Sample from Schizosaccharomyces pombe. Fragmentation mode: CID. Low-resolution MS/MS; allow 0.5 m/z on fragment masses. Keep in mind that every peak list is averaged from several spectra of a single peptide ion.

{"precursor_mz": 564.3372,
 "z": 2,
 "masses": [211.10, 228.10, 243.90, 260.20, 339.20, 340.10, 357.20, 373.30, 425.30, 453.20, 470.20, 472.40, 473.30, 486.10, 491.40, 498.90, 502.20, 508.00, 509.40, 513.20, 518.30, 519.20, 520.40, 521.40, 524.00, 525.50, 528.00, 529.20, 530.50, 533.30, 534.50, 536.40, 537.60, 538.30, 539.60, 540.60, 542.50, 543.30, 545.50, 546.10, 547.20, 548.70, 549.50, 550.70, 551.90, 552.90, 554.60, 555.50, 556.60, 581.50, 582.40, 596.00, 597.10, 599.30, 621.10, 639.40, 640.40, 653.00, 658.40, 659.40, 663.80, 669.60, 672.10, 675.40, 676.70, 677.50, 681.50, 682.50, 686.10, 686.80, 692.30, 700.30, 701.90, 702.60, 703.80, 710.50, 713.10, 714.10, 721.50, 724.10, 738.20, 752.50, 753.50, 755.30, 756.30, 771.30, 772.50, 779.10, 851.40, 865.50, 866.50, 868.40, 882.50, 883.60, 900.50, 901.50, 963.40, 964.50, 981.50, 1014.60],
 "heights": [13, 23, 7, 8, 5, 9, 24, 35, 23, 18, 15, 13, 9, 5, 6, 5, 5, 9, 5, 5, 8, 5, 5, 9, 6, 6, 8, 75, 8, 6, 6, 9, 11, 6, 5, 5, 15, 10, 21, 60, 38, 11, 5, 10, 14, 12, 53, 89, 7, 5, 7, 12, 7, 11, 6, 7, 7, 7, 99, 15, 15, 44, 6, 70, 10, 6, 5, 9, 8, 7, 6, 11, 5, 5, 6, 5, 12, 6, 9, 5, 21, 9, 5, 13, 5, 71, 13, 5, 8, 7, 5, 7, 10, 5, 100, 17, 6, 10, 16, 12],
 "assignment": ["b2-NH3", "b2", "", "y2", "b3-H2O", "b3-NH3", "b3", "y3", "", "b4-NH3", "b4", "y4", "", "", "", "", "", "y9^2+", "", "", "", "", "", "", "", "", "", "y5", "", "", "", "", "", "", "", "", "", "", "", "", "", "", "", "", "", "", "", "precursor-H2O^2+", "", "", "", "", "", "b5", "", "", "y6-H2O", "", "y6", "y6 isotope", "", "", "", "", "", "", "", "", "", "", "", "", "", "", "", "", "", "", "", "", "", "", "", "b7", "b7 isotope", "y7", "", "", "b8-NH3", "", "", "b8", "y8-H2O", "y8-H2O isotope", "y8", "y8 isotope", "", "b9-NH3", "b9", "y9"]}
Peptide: LNELEGVLLK - confident
Modified residues: none
Calculated mass: 1126.6598 Da
Matched intensity: 48%
Backbone bonds with an ion: 9 of 9
Protein: Probable 26S proteasome regulatory subunit p27 (nas2, O94393)
Protein positions: 18-27